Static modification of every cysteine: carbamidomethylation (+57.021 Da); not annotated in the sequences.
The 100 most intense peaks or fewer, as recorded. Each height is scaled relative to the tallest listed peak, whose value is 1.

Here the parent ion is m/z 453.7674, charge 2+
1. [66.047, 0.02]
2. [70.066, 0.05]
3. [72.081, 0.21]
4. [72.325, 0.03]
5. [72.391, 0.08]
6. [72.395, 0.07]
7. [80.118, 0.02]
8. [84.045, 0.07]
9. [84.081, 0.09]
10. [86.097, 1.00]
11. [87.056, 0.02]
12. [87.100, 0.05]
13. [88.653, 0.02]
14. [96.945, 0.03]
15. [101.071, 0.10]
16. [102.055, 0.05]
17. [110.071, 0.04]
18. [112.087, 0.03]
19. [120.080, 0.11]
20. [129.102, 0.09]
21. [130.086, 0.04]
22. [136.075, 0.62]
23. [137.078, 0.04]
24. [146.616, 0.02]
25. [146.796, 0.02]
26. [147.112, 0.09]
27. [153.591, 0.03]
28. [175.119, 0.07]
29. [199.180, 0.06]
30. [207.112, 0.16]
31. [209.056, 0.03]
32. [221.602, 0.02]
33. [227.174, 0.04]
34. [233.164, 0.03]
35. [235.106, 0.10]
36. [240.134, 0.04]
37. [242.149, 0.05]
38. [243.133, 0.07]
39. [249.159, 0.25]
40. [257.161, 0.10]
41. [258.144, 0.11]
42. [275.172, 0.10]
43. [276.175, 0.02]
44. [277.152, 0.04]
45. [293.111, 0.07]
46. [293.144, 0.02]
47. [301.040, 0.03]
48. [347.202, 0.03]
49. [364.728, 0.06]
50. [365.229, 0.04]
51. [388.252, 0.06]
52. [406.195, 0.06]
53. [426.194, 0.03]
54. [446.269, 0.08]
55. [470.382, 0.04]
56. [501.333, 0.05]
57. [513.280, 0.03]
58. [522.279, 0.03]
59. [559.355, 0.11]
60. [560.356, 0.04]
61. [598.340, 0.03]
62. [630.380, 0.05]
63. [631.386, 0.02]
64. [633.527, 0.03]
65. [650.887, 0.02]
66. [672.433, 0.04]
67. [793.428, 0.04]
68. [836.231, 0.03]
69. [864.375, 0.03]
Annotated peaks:
84.045 → imm E-H2O
84.081 → imm K-NH3
86.097 → imm L/I
87.100 → imm L/I iso1
101.071 → imm Q
102.055 → imm E
129.102 → y1-H2O
130.086 → y1-NH3
136.075 → imm Y
137.078 → imm Y iso1
147.112 → y1
199.180 → internal LI-CO
227.174 → internal LI
242.149 → internal IQ
243.133 → internal EL
249.159 → a2
257.161 → y2-H2O
258.144 → y2-NH3
275.172 → y2
276.175 → y2 iso1
277.152 → b2
293.111 → internal YE
388.252 → y3
406.195 → b3
501.333 → y4
630.380 → y5
631.386 → y5 iso1
793.428 → y6
Leading candidate: LYELIQK
Chance of being right: 0.99
Modified residues: none
Chemical formula: C43H71N9O12
Calculated mass: 905.5222 Da
Precursor mass error: -2.2 ppm
Matched intensity: 64%
Bond coverage: 6 of 6
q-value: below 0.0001
From protein: DNA polymerase III subunit alpha (dnaE, A0A0K2GC83)
Location: 738-744
Measured neutral mass: 905.520 Da

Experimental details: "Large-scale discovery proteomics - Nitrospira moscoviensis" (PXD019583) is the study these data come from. Taxon: Nitrospira moscoviensis. Digestion enzyme: trypsin. For these measurements the instrument was Q Exactive.